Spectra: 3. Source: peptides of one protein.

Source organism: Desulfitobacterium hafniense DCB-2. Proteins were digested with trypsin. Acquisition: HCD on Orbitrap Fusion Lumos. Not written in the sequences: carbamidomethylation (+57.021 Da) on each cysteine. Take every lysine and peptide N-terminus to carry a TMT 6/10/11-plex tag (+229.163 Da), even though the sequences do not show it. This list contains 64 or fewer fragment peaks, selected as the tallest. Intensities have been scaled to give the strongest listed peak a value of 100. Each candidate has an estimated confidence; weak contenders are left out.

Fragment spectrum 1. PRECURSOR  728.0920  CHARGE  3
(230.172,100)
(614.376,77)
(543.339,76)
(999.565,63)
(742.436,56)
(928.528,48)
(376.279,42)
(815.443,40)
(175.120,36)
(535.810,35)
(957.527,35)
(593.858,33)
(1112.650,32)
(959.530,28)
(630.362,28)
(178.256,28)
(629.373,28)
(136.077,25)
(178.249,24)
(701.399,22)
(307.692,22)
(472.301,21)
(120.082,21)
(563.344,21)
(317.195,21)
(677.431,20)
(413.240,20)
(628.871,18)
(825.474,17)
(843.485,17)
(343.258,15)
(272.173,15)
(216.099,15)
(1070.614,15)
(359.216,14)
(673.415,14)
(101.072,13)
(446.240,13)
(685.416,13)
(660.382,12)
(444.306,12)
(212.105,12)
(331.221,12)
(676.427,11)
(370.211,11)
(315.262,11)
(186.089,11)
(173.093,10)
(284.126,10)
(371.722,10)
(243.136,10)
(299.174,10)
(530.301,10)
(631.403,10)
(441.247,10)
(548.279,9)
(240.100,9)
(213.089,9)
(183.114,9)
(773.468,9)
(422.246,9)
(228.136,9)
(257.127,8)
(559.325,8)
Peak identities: y1 +R = 175.120, y3 +AA = 317.195, y4 +E = 446.240, y5 +I = 559.325, y6 +A = 630.362, y7 +A = 701.399, y8 +N = 815.443, y9 +L = 928.528, y10 +A = 999.565, y11 +L = 1112.650, b1 +E = 359.216, b2 +I = 472.301, b3 +A = 543.339, b4 +A = 614.376, b5 +Q = 742.436, b6 +T = 843.485, b7 +N = 957.527, b8 +L = 1070.614, b6-H2O = 825.474, a1 = 331.221, a2 = 444.306, int NA = 186.089, int TN = 216.099, int NL = 228.136, int IE = 243.136, int NAA = 257.127, int ALN = 299.174, int ALNA = 370.211, Q immonium = 101.072, tag ion = 230.172
What it could be: {"EIAAQTNLLALNAAIEAAR": "99%"}

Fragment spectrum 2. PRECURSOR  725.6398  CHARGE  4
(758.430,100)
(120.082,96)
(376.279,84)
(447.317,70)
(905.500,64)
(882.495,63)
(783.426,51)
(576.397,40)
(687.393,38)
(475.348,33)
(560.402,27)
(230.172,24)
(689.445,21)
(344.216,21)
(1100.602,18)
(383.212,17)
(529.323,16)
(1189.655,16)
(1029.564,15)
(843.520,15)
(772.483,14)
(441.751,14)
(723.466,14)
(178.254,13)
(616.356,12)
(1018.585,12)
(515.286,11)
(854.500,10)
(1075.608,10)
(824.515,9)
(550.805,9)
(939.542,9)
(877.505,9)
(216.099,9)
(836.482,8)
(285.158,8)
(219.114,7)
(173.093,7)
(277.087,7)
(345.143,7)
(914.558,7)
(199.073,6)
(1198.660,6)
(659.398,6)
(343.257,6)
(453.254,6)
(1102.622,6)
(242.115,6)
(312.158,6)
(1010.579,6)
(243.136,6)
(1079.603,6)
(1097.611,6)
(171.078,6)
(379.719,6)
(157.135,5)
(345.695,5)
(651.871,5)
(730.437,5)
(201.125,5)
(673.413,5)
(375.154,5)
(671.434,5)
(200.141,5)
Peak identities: y1 +K = 376.279, y2 +A = 447.317, y3 +I = 560.402, y4 +E = 689.445, y5 +M(ox) = 836.482, y8 +TAA = 1079.603, b1 +L = 343.257, b3 +AD = 529.323, b4 +S = 616.356, b5 +A = 687.393, b6 +A = 758.430, b7 +F = 905.500, b8 +L = 1018.585, b9 +G = 1075.608, b10 +N = 1189.655, y4-H2O = 671.434, y5-CH4SO = 772.483, y6-CH4SO = 843.520, y7-CH4SO = 914.558, a5 = 659.398, a6 = 730.437, a7 = 877.505, int TA = 173.093, int IS = 201.125, int SQ = 216.099, int AF = 219.114, int EI = 243.136, int M(ox)E = 277.087, int LGN = 285.158, int SQE = 345.143, F immonium = 120.082, tag ion = 230.172
What it could be: {"LADSAAFLGNISQESSTAAM(ox)EIAK": "99%"}
Probably co-isolated: NPPSTGVFALESVTATSADTFTVK, 4+, precursor 725.40. Ions: y2 = 475.348, y3 = 576.397, y4 = 723.466, b6 = 783.426, y5 = 824.515, b7 = 882.495, y6 = 939.542, y7 = 1010.579, b8 = 1029.564, y8 = 1097.611, b9 = 1100.602, y9 = 1198.660

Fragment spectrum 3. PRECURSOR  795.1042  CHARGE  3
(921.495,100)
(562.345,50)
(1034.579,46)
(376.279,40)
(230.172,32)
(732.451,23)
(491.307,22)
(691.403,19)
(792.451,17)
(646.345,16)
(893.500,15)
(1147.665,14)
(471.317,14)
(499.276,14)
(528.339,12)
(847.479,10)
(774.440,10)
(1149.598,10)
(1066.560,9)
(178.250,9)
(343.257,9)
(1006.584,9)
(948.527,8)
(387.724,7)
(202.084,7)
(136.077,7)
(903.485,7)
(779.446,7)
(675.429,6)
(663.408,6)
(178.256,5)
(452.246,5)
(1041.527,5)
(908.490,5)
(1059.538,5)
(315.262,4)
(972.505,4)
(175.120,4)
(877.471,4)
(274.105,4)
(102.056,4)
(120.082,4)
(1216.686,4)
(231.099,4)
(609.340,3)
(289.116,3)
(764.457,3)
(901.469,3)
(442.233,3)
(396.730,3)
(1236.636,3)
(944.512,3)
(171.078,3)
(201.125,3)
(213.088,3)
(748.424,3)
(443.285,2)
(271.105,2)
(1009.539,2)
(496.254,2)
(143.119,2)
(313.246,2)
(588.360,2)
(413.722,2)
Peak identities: y1 +K = 376.279, y2 +D = 491.307, y3 +A = 562.345, y4 +I = 675.429, y5 +G = 732.451, y6 +D = 847.479, y7 +T = 948.527, y9 +NS = 1149.598, y10 +S = 1236.636, b1 +I = 343.257, b2 +Q = 471.317, b3 +G = 528.339, b4 +Y = 691.403, b5 +T = 792.451, b6 +E = 921.495, b7 +I = 1034.579, b8 +I = 1147.665, b5-H2O = 774.440, b6-H2O = 903.485, b9-H2O = 1216.686, a1 = 315.262, a4 = 663.408, a5 = 764.457, a6 = 893.500, a7 = 1006.584, int IS = 201.125, int SN = 202.084, int TE-H2O = 213.088, int TE = 231.099, int SNS-H2O = 271.105, int TDG = 274.105, int SNS = 289.116, E immonium = 102.056, Y immonium = 136.077, tag ion = 230.172
What it could be: {"IQGYTEIISNSTDGIADK": "99%"}

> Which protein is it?
Methyl-accepting chemotaxis sensory transducer (Dhaf_0283, B8G0T2).

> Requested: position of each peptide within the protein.
LADSAAFLGNISQESSTAAMEIAK (244-267), EIAAQTNLLALNAAIEAAR (365-383), IQGYTEIISNSTDGIADK (461-478).

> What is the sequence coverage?
61 of the 541 residues, or 11%.